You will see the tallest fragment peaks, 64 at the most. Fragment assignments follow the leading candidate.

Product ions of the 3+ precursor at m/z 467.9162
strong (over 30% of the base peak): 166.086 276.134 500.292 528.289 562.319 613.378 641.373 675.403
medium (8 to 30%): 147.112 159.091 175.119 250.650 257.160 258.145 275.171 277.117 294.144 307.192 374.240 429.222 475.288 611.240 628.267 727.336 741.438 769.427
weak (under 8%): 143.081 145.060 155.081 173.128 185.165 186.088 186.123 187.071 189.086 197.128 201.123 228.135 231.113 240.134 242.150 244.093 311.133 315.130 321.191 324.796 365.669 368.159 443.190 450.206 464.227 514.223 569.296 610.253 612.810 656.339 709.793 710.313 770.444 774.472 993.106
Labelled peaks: y_1+ (147.11) | y_2+ (275.17) | y_3+ (374.24) | y_4+ (475.29) | y_5+ (562.32) | y_6+ (675.40) | y_7+ (774.47) | b_3+ (244.09) | b_5+ (443.19) | b_6+ (514.22) | b_7+ (628.27) | b_8+ (727.34) | y_2-H2O+ (257.16) | y_2-NH3+ (258.15) | b_7-H2O+ (610.25) | b_7-NH3+ (611.24) | b_8-NH3+ (710.31) | internal GEQ (315.13)
Proposed peptide: GGEQAANVLSTVQK
Confidence: 99%
Alternatives: none in contention
Molecular formula: C58H100N18O22
Calculated monoisotopic mass: 1400.7260 Da
Precursor mass error: +0.6 ppm
Intensity explained: 30%
Backbone bonds with an ion: 10 of 13
Taxon: Caenorhabditis elegans
Observed mass: 1400.727 Da
Order taken from the database: G1-E3, Q4-A5

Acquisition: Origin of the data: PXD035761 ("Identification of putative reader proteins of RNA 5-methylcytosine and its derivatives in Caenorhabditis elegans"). Species: Caenorhabditis elegans. Whole-worm lysate pulldown with biotinylated modified RNA baits; TCEP reduction, iodoacetamide alkylation, Lys-C/trypsin digestion, C18 desalting; nano RP-LC (50 cm EASY-Spray C18, 4 h gradient) on Q Exactive, DDA top-15 HCD; MaxQuant, iBAQ. Recorded for this sample: material: whole worm lysate, RNA bait pulldown; time: gravid adult; medium: NGM plates with E. coli HB101. Cleaved with trypsin. Acquisition was done on Q Exactive. Charge deconvolution was applied to those fragments whose charge was readable.